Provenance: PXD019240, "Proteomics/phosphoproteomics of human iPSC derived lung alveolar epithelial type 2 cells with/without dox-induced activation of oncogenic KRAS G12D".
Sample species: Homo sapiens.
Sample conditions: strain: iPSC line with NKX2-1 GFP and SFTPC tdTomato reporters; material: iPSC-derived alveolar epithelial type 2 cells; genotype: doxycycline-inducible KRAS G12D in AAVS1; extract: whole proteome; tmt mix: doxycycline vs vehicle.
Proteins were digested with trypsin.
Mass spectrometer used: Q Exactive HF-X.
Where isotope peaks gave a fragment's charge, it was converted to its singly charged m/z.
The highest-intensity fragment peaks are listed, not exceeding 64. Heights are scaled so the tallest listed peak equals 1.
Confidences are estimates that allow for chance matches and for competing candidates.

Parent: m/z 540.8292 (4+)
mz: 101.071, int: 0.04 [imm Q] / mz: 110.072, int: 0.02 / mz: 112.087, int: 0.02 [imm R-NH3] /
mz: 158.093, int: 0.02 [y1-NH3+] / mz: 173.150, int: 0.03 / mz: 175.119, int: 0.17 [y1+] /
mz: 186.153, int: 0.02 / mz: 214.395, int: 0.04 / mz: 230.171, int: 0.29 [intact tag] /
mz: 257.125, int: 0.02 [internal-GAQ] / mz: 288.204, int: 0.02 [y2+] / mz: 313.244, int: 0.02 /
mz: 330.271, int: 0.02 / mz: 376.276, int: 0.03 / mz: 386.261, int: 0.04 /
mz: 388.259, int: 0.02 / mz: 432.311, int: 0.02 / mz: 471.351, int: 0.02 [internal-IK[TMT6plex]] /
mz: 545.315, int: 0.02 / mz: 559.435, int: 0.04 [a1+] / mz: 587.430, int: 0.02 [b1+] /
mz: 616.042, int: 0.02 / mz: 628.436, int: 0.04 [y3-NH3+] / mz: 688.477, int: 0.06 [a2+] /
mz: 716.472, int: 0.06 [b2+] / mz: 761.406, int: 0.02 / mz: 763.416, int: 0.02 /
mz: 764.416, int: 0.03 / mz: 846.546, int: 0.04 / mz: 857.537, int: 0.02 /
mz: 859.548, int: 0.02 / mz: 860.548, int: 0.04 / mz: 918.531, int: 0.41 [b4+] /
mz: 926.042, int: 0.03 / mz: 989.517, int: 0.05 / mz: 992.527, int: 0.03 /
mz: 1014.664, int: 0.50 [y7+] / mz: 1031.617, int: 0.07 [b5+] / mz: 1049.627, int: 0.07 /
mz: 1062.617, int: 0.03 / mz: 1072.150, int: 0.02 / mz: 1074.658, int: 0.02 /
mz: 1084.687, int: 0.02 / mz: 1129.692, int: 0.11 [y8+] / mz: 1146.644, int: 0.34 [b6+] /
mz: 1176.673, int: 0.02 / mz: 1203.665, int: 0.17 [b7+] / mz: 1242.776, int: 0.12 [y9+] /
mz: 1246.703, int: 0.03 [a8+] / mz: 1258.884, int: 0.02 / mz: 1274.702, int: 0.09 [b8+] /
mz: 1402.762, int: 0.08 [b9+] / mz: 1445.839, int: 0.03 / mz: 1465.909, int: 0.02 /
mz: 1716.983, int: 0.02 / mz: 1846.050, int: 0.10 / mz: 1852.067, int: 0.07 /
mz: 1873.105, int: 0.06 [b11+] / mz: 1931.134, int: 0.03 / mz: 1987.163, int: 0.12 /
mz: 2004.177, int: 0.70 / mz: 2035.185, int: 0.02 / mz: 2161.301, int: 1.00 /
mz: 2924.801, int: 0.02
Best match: [TMT6plex]-K[TMT6plex]ESDLN[Deamidated]GAQIK[TMT6plex]LR
Reliability: 99%
Chemical formula: C86[13C]12H169N22[15N]3O28; Calculated mass: 2159.2883 Da; Share of listed intensity explained: 49%; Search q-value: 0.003; Source protein: Lamin-B1 (LMNB1, P20700)